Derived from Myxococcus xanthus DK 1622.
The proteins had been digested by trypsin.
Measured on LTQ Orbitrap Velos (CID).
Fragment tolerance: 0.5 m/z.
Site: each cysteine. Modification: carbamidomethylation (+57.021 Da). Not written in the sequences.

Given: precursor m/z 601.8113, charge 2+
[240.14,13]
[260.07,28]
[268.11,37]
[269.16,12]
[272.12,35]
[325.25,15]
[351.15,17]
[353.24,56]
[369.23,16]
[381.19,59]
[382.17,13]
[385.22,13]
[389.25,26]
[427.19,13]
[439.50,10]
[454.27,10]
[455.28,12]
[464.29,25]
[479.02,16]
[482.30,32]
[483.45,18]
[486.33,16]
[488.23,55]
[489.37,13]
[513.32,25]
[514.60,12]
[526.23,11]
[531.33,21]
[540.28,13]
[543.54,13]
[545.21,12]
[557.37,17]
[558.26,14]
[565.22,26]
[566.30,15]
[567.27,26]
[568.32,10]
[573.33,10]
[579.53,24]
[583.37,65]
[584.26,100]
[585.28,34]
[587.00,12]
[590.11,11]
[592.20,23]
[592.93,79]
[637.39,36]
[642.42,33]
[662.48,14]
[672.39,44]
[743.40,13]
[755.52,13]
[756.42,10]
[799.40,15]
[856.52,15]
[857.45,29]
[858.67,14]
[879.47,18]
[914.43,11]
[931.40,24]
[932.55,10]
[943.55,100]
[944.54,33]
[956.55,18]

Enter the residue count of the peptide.
Peptide length = 10 residues.

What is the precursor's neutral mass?
Neutral mass = 2 × (m/z − 1.00728) = 1201.608 Da.

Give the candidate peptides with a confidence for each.
* MQSTLEQLPR | 99%

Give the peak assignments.
y(2)+ (272.12); y(3)+ (385.22); y(4)+ (513.32); y(5)+ (642.42); y(6)+ (755.52); y(7)+ (856.52); y(8)+ (943.55); b(2)+ (260.07); b(8)+ (931.40); b(8)-NH3+ (914.43); precursor-H2O++ (592.93); b(8)+ isotope (932.55); y(8)+ isotope (944.54)

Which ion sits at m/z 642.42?
m/z 642.42 is labelled y(5)+, which refers to the last 5 residues (EQLPR), charge 1+.